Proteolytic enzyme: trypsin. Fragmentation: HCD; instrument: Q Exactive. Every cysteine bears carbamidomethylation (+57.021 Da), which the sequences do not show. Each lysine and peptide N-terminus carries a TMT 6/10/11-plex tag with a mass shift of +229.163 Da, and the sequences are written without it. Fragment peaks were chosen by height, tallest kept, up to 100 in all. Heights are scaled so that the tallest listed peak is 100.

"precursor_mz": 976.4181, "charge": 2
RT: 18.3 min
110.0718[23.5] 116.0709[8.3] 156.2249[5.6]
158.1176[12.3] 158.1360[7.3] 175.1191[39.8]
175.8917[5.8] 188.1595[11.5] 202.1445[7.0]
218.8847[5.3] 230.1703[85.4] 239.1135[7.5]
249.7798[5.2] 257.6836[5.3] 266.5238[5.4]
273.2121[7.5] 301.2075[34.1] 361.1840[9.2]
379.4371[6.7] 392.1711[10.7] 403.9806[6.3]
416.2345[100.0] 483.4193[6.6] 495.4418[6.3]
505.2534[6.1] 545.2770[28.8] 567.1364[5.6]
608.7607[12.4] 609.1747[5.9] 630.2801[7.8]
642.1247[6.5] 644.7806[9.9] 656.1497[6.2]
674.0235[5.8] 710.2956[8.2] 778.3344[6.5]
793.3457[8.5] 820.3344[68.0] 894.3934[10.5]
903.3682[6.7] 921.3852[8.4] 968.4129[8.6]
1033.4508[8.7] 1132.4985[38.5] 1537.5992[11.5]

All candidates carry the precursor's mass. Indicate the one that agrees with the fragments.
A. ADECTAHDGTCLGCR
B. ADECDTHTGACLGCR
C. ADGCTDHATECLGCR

B, namely ADECDTHTGACLGCR. Matched b and y ions: 6 for A, 12 for B and 5 for C.

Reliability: firm, 99%
Identified fragments:
110.07 → Imm-H
175.12 → y1
230.17 → intact tag
239.11 → int(TH)
273.21 → a1
301.21 → b1
392.17 → y3
416.23 → b2
505.25 → y4
545.28 → b3
608.76 → b9^2
793.35 → y7
820.33 → b5
894.39 → y8
903.37 → b6-H2O
921.39 → b6
1132.50 → y10